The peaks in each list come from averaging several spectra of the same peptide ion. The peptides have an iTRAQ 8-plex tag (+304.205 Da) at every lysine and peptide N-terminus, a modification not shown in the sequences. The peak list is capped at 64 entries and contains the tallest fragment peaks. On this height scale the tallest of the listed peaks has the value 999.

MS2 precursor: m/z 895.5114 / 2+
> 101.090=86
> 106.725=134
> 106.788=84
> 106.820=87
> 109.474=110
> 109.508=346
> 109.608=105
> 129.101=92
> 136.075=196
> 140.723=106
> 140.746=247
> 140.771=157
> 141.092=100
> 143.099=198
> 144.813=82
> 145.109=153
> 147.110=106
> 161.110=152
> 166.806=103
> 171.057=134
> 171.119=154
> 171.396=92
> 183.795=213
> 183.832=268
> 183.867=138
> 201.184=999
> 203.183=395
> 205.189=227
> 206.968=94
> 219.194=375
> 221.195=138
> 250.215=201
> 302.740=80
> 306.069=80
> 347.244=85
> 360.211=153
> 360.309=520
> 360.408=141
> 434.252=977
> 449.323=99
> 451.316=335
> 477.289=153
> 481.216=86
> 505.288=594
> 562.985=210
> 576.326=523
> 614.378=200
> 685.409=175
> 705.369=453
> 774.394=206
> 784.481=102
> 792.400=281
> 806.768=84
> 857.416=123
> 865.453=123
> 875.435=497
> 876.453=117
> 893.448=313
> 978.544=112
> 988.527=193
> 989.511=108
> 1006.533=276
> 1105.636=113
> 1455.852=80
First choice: EAAESTLVAYK
Probability correct: 99%
Runners-up: none
Modifications: only the fixed ones; Backbone bonds with an ion: 10 of 10; Residues the ladder does not order: none
Annotation:
451.316: y1
614.378: y2
685.409: y3
784.481: y4
434.252: b1
505.288: b2
576.326: b3
705.369: b4
792.400: b5
893.448: b6
1006.533: b7
774.394: b5-H2O
875.435: b6-H2O
988.527: b7-H2O
477.289: a2
865.453: a6
978.544: a7
136.075: Imm-Y
876.453: b6-H2O M+1

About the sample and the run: The biological material was derived from Arabidopsis thaliana. The experiment used HCD for fragmentation.